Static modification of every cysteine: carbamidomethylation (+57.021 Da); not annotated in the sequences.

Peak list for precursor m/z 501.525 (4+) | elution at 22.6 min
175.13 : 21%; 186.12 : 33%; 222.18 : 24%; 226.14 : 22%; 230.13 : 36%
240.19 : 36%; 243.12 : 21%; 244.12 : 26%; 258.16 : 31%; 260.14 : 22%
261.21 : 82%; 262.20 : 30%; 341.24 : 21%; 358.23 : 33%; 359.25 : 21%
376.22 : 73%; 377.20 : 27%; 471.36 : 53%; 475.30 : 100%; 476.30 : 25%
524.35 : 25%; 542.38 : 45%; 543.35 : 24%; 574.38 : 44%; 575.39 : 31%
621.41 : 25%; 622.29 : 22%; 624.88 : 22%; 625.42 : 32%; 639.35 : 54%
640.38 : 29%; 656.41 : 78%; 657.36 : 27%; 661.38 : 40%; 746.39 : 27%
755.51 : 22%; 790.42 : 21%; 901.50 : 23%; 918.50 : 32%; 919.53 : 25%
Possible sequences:
* KQTIANVTTKQESVVDNK, probability 99%
Modified residues: none
Elemental formula: C84H147N25O31
Intensity explained: 67%
Cleavages seen: 12 of 17
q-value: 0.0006
Source protein: Small ribosomal subunit protein uS3c (rps3, A0A218N8I0)
Protein positions: 416-433
Protein's organism: Chlamydomonas reinhardtii
Peak annotations: 475.30 (y(4)), 261.21 (y(2)), 656.41 (b(6)), 376.22 (y(3)), 639.35 (b(6)-NH3), 471.36 (b(4)), 542.38 (b(5)), 574.38 (y(5)), 661.38 (y(6)), 240.19 (b(2)-NH3), 358.23 (b(3)), 918.50 (y(8)), 640.38 (b(6)-NH3 isotope), 657.36 (b(6) isotope), 377.20 (y(3) isotope), 244.12 (y(2)-NH3), 476.30 (y(4) isotope), 901.50 (y(8)-NH3), 624.88 (y(11)^2), 755.51 (b(7)), 243.12 (y(2)-H2O), 790.42 (y(7)), 341.24 (b(3)-NH3)

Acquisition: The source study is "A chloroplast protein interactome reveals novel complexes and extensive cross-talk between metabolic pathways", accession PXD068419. The sample derives from Chlamydomonas reinhardtii. Recorded for this sample: material: cells; genotype: expressing Venus-3xFLAG-tagged chloroplast protein; treatment: anti-FLAG affinity purification; medium: TP medium, air bubbling, 150 umol photons m-2 s-1 light; extract: FLAG pull-down eluate, in-gel tryptic digest. Proteolysis was carried out with trypsin. Acquisition was done on Orbitrap Fusion Lumos. Fragments were measured at unit resolution, so match them within 0.5 m/z.